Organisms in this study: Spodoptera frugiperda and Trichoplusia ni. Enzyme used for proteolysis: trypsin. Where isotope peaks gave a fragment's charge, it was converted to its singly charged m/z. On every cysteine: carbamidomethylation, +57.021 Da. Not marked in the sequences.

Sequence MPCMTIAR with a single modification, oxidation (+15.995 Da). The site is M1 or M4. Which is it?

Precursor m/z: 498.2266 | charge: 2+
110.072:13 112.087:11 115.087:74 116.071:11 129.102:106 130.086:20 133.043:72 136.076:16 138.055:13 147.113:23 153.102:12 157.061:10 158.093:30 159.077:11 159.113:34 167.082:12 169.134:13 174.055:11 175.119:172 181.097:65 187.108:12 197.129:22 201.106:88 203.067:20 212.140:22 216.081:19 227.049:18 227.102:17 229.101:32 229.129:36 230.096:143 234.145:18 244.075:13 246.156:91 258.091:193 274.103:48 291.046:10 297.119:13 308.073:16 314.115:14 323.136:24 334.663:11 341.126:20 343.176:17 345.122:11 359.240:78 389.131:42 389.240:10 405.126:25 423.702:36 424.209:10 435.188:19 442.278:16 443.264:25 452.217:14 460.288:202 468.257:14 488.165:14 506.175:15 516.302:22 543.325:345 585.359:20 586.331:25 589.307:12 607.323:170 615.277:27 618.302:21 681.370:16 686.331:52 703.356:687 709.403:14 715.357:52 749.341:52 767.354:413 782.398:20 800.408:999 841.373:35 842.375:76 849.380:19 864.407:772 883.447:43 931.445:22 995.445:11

A fit to y5 at 607.323, y6 at 767.354 and y7 at 864.407 is obtained with M4 and not with M1. With the modification at M4, the peptide reads MPCM[+15.9949]TIAR.

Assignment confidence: confident
Peak assignments: R-NH3 immonium at 112.087, C(cam) immonium at 133.043, y1-NH3 at 158.093, y1 at 175.119, a2 at 201.106, b2 at 229.101, y2-NH3 at 229.129, y2 at 246.156, y3 at 359.240, b3 at 389.131, internal PCM[+15.9949] at 405.126, y7-H2O^2+ at 423.702, y4-H2O at 442.278, y4-NH3 at 443.264, y4 at 460.288, internal PCM[+15.9949]T at 506.175, y5-CH4SO at 543.325, y5-H2O at 589.307, y5 at 607.323, y6-CH4SO at 703.356, y6-H2O at 749.341, y6 at 767.354, y7-CH4SO at 800.408, y7 at 864.407, p at 995.445